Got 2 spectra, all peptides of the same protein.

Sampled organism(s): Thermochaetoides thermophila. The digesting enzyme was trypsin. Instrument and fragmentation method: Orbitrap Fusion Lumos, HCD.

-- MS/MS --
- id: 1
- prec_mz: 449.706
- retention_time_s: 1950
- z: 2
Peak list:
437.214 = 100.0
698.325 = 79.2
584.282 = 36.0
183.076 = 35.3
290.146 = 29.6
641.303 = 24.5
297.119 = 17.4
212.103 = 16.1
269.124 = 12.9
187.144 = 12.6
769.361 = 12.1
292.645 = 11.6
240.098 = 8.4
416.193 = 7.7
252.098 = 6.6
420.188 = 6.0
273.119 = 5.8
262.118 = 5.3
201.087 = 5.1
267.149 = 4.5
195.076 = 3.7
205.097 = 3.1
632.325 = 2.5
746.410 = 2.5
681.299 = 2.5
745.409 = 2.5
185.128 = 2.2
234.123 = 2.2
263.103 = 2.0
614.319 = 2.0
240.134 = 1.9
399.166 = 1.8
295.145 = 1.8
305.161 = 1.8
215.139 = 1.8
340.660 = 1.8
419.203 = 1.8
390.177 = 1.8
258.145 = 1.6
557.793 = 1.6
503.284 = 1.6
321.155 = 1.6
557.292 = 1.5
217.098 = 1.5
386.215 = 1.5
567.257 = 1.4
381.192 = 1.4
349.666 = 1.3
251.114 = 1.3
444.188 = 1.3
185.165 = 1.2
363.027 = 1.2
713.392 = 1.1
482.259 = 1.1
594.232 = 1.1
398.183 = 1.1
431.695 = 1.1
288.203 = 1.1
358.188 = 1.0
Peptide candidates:
1) EAGGFFDR (99%)
Annotated peaks: 290.146 -> y2, 437.214 -> y3, 584.282 -> y4, 292.645 -> y4 2+, 641.303 -> y5, 321.155 -> y5 2+, 698.325 -> y6, 349.666 -> y6 2+, 769.361 -> y7, 201.087 -> b2, 273.119 -> y2-NH3, 419.203 -> y3-H2O, 420.188 -> y3-NH3, 567.257 -> y4-NH3, 681.299 -> y6-NH3, 340.660 -> y6-H2O 2+, 183.076 -> b2-H2O, 240.098 -> b3-H2O, 297.119 -> b4-H2O, 444.188 -> b5-H2O, 205.097 -> internal GF, 262.118 -> internal GGF, 263.103 -> internal FD, 267.149 -> internal FF-CO, 295.145 -> internal FF

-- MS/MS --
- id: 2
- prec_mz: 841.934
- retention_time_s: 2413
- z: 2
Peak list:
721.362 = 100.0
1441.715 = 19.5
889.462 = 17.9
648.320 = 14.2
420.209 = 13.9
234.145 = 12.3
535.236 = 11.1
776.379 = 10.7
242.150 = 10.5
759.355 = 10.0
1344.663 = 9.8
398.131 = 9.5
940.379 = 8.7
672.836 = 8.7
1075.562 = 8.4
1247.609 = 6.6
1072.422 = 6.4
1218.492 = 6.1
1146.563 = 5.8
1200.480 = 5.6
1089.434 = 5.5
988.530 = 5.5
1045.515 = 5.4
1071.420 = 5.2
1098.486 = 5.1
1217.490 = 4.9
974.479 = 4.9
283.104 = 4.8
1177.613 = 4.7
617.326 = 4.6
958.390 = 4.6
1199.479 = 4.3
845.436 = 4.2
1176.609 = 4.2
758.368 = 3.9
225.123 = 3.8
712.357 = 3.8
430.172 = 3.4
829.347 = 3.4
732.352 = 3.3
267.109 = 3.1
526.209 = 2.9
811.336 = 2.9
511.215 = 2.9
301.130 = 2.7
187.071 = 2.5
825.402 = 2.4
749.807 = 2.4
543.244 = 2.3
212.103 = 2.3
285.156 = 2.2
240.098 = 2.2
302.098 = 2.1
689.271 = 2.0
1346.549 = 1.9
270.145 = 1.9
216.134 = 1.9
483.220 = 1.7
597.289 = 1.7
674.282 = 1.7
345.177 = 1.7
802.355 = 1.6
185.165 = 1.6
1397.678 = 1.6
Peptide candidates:
1) LQPPTTAEIDELAER (99%)
Annotated peaks: 617.326 -> y5, 732.352 -> y6, 845.436 -> y7, 974.479 -> y8, 1045.515 -> y9, 1146.563 -> y10, 1247.609 -> y11, 1344.663 -> y12, 672.836 -> y12 2+, 1441.715 -> y13, 721.362 -> y13 2+, 242.150 -> b2, 712.357 -> y13-H2O 2+, 776.379 -> y14-H2O 2+, 225.123 -> b2-NH3, 597.289 -> internal PPTTAE
Likely also present: EGNDLYHEMQQTSVIQLDGESK, charge 3, m/z 841.06; its peaks: 187.071 -> b2, 234.145 -> y2, 420.209 -> y4, 535.236 -> y5, 648.320 -> y6, 829.347 -> b7, 889.462 -> y8, 958.390 -> b8, 988.530 -> y9, 1075.562 -> y10, 1089.434 -> b9, 1176.609 -> y11, 1217.490 -> b10

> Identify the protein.
V-type proton ATPase subunit a (CTHT_0006730, G0RYH7, Chaetomium thermophilum).

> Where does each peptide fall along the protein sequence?
LQPPTTAEIDELAER (93-107), EAGGFFDR (141-148).

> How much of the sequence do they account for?
3%, that is 23 of 878 residues.